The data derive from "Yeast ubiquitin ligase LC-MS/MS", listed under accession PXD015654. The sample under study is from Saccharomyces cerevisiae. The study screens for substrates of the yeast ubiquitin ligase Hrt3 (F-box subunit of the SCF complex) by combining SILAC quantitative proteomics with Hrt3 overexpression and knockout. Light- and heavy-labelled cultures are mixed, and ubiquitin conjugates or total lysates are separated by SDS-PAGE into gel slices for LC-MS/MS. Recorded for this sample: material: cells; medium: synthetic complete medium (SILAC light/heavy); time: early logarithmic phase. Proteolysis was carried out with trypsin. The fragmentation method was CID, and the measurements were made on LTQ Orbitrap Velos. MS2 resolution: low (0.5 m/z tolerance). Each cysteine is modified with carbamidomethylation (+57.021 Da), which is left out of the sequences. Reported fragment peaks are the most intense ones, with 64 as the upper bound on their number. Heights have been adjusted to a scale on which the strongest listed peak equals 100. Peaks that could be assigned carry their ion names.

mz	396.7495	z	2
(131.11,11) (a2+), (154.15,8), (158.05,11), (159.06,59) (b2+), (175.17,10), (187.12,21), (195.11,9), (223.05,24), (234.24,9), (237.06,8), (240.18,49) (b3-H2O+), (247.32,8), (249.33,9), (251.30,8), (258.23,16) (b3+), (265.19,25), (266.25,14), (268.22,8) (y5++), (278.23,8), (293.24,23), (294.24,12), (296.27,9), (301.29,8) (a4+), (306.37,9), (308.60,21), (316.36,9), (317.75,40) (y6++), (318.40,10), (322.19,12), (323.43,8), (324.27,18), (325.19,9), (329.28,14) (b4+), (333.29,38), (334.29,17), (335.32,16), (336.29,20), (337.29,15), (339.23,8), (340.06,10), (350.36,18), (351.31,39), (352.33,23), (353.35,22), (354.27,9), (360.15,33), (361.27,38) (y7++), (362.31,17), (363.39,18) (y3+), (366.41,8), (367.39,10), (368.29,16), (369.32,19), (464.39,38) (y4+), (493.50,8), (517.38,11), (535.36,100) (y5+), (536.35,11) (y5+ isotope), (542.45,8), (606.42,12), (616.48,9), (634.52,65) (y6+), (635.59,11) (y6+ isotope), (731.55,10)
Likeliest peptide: ASVATPLK[Label:13C(6)]
Conf.: 99%
Modified residues: a heavy SILAC label on K8
Monoisotopic mass: 791.4848 Da
Backbone bonds with an ion: 5 of 7
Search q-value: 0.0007
Protein's organism: Saccharomyces cerevisiae
Observed mass: 791.484 Da
Order not fixed by the main ion series: P6-K8